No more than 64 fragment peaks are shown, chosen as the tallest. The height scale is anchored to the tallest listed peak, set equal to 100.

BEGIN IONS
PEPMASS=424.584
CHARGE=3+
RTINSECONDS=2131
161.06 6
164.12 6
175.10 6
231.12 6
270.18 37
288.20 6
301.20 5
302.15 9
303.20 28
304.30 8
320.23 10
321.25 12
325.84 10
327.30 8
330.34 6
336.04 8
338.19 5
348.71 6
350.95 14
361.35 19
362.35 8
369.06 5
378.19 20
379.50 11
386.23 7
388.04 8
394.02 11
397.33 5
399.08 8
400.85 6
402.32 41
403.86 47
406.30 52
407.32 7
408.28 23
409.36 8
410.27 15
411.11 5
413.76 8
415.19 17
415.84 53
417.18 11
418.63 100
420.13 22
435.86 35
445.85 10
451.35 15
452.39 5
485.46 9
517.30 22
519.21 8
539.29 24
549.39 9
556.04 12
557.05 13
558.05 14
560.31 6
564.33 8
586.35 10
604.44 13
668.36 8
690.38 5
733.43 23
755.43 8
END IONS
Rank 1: [TMTpro]-LVSEHVQR
Match probability: 99%
Modifications: a TMTpro tag on the N-terminus; Cleavages seen: 6 of 7; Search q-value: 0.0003; Source protein: Centrosome-associated protein ALMS1 (ALMS1, Q8TCU4); Protein positions: 2197-2204; Taxon: Homo sapiens
Marked peaks: y1 at 175.10; y4++ at 270.18; y2 at 303.20; y6++ at 378.19; y3 at 402.32; prec-H2O+++ at 418.63; b5++ at 435.86; b6++ at 485.46; b2 at 517.30; y4 at 539.29; b7++ at 549.39; b3 at 604.44; y5 at 668.36; b4 at 733.43; y6 at 755.43

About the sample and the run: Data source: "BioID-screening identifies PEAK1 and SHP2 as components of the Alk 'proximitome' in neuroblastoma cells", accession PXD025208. The sample comes from Homo sapiens. Conditions of this sample: strain: neuroblastoma cell line expressing inducible ALK-BirA*; material: cells; extract: streptavidin pull-down of biotinylated proteins. Digestion: trypsin. Note that the data were acquired on Orbitrap Fusion Lumos with CID fragmentation. Fragment m/z values are accurate only to about 0.5.